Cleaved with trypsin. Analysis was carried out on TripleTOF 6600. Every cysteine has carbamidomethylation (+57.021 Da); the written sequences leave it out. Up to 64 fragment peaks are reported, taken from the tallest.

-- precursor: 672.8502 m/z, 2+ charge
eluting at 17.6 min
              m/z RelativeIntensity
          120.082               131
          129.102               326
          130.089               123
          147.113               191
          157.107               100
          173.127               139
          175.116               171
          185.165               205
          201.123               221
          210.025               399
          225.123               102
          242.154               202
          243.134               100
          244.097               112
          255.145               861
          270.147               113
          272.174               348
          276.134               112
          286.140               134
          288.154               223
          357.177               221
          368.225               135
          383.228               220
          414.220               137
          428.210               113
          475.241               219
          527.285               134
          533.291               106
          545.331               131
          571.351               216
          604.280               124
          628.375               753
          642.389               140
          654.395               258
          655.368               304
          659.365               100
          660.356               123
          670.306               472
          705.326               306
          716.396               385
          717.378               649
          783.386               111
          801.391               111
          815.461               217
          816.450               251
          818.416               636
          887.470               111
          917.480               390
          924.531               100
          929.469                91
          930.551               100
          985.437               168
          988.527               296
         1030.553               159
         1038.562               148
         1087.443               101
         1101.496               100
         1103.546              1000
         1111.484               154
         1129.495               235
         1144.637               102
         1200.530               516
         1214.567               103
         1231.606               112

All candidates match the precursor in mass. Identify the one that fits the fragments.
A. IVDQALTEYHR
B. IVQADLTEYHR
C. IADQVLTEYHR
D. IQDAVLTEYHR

D, that is, IQDAVLTEYHR. Matches among the b and y ions: 7 for A, 7 for B, 9 for C and 13 for D.

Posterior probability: 99%
Peak assignments:
| m/z | ion |
|---|---|
| 157.107 | y1-H2O |
| 175.116 | y1 |
| 225.123 | b2-NH3 |
| 242.154 | b2 |
| 286.140 | internal-DAV |
| 357.177 | b3 |
| 428.210 | b4 |
| 475.241 | y3 |
| 527.285 | b5 |
| 604.280 | y4 |
| 705.326 | y5 |
| 801.391 | y6-NH3 |
| 818.416 | y6 |
| 917.480 | y7 |
| 988.527 | y8 |
| 1103.546 | y9 |
| 1214.567 | y10-NH3 |
| 1231.606 | y10 |